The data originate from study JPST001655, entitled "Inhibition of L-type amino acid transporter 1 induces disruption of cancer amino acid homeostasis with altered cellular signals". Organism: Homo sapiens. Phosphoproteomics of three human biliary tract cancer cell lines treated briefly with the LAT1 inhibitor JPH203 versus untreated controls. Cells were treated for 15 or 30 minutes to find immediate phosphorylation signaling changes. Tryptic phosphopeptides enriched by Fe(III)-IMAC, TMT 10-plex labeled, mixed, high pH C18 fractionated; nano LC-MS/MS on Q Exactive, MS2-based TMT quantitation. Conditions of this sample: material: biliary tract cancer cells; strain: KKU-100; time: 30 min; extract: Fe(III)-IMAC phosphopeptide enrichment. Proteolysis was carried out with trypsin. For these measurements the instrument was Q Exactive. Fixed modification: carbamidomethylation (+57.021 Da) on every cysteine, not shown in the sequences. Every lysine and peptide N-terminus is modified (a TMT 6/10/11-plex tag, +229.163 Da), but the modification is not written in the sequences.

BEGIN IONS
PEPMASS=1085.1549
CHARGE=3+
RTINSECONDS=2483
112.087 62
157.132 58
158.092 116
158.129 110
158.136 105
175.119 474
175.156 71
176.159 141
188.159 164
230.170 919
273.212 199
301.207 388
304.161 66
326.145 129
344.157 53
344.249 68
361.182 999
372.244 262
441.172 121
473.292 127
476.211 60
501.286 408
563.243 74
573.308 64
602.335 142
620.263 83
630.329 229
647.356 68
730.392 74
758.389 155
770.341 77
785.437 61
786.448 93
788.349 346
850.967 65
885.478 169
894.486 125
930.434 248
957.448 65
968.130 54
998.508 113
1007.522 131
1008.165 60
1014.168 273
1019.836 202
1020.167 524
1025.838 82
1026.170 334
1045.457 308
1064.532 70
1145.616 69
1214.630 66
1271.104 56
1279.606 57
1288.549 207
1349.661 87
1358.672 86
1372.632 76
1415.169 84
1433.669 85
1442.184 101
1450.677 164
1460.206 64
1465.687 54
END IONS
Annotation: y1 +R = 175.12 | y2 +E = 304.16 | y3 +G = 361.18 | y4 +D = 476.21 | y5 +S = 563.24 | y6 +G = 620.26 | y8 +PA = 788.35 | y9 +K = 1145.62 | y9^2 = 573.31 | b1 +A = 301.21 | b2 +A = 372.24 | b3 +E = 501.29 | b4 +E = 630.33 | b5 +Q = 758.39 | b7 +GD = 930.43 | b8 +D = 1045.46 | b10 +QD = 1288.55 | y1-NH3 = 158.09 | y3-NH3 = 344.16 | y8-H2O = 770.34 | y10-H3PO4 = 1214.63 | y11-H3PO4^2 = 786.45 | y12-H3PO4^2 = 850.97 | a1 = 273.21 | a2 = 344.25 | a3 = 473.29 | a4 = 602.34 | a5 = 730.39 | Imm-R-NH3 = 112.09 | cleaved tag = 230.17
Match: AAEEQGDDQDS(ph)EKS(ph)KPAGSDGER, 0.99
Intensity explained: 61% | Backbone bonds with an ion: 16 of 22 | Protein: Heterogeneous nuclear ribonucleoprotein U-like protein 2 (HNRNPUL2, Q1KMD3) | Location: 175-197 | Organism: Homo sapiens | Neutral mass: 3252.443 Da | Stretches of unproven order: G6-D7, Q9-D10, S11-S14, P16-A17